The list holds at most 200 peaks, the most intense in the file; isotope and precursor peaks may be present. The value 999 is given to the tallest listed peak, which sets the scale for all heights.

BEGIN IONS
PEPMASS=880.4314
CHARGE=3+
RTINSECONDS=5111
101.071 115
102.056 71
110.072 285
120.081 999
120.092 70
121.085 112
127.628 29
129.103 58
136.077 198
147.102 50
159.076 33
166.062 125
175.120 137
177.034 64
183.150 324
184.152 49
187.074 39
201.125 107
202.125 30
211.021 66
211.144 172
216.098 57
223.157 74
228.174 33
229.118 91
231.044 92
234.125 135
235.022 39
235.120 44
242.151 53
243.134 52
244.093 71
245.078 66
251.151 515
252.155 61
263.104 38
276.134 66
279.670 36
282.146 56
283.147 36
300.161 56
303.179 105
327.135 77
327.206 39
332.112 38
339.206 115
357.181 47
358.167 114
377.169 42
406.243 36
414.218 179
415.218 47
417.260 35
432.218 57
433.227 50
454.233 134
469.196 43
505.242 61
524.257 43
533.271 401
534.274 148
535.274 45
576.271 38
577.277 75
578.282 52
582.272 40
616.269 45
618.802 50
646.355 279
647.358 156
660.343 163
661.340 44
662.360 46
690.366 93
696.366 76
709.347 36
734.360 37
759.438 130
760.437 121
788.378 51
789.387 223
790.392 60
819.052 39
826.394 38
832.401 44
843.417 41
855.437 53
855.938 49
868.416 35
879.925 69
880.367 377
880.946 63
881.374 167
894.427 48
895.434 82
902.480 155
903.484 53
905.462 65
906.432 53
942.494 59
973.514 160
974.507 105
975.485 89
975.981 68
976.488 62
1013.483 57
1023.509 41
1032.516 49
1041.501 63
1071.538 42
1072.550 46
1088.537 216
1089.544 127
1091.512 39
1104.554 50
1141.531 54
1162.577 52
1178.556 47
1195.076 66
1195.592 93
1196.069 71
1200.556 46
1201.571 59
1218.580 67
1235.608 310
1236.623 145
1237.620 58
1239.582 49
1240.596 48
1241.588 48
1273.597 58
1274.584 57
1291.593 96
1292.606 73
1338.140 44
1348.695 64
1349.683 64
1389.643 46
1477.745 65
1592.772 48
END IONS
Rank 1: LHYYLSQAADEIFDALENENKR
Certainty: very strong, 99%
Could also be: none
Mods: none
Intensity explained: 48%
Cleavages seen: 17 of 21
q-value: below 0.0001
Source protein: Carnitine O-acetyltransferase, mitochondrial (CAT2, P32796)
Residues: 645-666
Protein's organism: Saccharomyces cerevisiae
Assignments: 175.120 y1, 417.260 y3, 660.343 y5, 789.387 y6, 902.480 y7, 973.514 y8, 1088.537 y9, 1235.608 y10, 1348.695 y11, 1477.745 y12, 1592.772 y13, 832.401 y14++, 975.485 y17++, 1195.076 y20++, 251.151 b2, 414.218 b3, 577.277 b4, 690.366 b5, 905.462 b7, 524.257 b9++, 1162.577 b10, 1291.593 b11, 1218.580 y10-NH3, 788.378 y13-NH3++, 1023.509 y18-NH3++, 1104.554 y19-H2O++, 1273.597 b11-H2O, 1274.584 b11-NH3, 223.157 a2, 159.076 int. AD-CO, 187.074 int. AD, 201.125 int. LS, 216.098 int. SQ, 243.134 int. EI, 244.093 int. EN, 245.078 int. DE, 263.104 int. FD, 327.135 int. YY, 357.181 int. LEN, 101.071 imm Q, 102.056 imm E, 110.072 imm H, 120.081 imm F, 136.077 imm Y, 121.085 imm F M+1, 252.155 b2 M+1, 415.218 b3 M+1, 578.282 b4 M+1, 790.392 y6 M+1, 903.484 y7 M+1, 975.981 y17++ M+1, 976.488 y17++ M+2, 1089.544 y9 M+1, 1292.606 b11 M+1

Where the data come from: The sample was prepared from Saccharomyces cerevisiae. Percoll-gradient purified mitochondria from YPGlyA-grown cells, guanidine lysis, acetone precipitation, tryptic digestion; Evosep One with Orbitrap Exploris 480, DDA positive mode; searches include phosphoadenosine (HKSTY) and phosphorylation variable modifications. The sample: material: mitochondria; genotype: fmp40 deletion; method: Orbitrap Exploris 480, DDA positive mode. The proteins had been digested by trypsin. Fragmentation method: HCD.